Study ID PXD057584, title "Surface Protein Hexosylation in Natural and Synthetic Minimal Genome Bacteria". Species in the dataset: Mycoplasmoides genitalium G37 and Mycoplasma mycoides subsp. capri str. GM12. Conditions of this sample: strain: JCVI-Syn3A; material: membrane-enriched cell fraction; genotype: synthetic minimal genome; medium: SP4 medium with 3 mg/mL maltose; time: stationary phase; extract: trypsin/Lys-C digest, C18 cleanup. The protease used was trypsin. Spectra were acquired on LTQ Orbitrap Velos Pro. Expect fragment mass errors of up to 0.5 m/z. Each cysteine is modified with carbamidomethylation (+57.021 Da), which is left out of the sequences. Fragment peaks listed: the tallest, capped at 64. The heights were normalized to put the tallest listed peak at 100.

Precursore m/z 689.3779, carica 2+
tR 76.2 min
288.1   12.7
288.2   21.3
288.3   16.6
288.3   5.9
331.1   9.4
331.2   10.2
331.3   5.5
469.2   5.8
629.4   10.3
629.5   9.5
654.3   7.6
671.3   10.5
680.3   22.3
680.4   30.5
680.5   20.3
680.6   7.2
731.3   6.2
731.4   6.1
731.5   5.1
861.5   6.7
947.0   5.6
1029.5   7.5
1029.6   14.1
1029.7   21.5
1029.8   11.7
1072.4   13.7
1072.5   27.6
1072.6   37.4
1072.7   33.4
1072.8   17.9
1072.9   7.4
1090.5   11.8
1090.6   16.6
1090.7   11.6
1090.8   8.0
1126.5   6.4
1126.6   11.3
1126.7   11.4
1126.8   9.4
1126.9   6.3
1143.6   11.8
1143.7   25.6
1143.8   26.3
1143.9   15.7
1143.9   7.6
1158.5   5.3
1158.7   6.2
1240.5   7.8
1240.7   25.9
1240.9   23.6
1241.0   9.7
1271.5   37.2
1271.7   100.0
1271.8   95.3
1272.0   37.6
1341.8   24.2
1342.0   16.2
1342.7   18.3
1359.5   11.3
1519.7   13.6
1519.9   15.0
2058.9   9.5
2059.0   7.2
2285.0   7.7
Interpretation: HPNATIDLIDLR
Probability correct: 90%
Modified residues: none
Formula: C60H100N18O19
Theoretical neutral mass: 1376.7412 Da
Precursor error: +0.0 ppm
Share of listed intensity explained: 20%
Backbone bonds with an ion: 5 of 11
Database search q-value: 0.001
Precursor neutral mass: 1376.741 Da
Peptide ends: one end was not made by the enzyme
Residues the ladder does not order: A4-D7, L8-D10, L11-R12
Fragment ions:
288.2,y2
331.2,b3-H2O
629.4,y5
680.4,precursor-H2O^2+
731.3,b7-H2O
1029.7,y9
1072.6,b10-H2O
1090.6,b10
1126.7,y10-NH3
1143.8,y10
1240.7,y11